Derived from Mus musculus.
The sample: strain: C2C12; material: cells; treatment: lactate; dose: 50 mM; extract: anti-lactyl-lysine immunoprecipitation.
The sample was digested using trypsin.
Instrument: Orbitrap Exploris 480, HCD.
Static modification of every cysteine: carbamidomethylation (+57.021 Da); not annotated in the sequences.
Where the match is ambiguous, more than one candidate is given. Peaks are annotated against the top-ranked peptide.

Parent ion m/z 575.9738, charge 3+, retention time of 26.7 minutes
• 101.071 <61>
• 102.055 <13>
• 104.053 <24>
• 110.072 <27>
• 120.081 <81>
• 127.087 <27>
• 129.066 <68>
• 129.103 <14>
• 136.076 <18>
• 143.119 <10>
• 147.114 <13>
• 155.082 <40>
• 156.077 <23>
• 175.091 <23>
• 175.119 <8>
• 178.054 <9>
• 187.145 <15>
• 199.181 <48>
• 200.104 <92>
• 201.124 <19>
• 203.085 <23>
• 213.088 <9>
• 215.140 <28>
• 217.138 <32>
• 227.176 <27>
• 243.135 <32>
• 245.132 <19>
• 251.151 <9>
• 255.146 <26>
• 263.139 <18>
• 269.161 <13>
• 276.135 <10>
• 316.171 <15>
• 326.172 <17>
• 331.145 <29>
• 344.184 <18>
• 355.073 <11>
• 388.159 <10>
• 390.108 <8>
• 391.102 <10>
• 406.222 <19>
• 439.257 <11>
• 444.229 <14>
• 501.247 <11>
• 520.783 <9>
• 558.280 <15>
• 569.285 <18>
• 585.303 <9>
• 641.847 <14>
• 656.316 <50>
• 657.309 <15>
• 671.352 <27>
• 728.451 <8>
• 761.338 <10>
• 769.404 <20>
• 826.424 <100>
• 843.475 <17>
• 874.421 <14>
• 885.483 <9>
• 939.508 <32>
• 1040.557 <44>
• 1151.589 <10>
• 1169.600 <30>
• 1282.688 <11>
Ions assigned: 156.08 y(1), 269.16 y(2), 406.22 y(3), 569.29 y(4), 656.32 y(5), 769.40 y(6), 826.42 y(7), 939.51 y(8), 1040.56 y(9), 520.78 y(9)(2+), 1169.60 y(10), 585.30 y(10)(2+), 1282.69 y(11), 641.85 y(11)(2+), 129.07 b(2), 200.10 b(3), 331.15 b(4), 444.23 b(5), 251.15 y(2)-H2O, 1151.59 y(10)-H2O, 101.07 a(2), 175.09 internal AM-CO, 187.15 internal TL-CO, 199.18 internal II-CO, 201.12 internal LS, 203.09 internal AM, 215.14 internal TL, 217.14 internal MI-CO, 227.18 internal II, 243.14 internal IE, 245.13 internal MI, 316.17 internal AMI, 326.17 internal IET-H2O, 344.18 internal IET, 501.25 internal LSYH, 102.06 immonium E, 104.05 immonium M, 110.07 immonium H, 136.08 immonium Y
Peptide call: GAAMIIETLGLSYHLH
Match confidence: 99%
Chemical formula: C78H124N20O22S; Precursor mass error: +4.4 ppm; Bonds covered: 14 of 15; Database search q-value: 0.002; Source protein: LIM domain only 7 (Lmo7, A0AAQ4VMW3); Termini: one end was not made by the enzyme; Order not fixed by the main ion series: G1-A2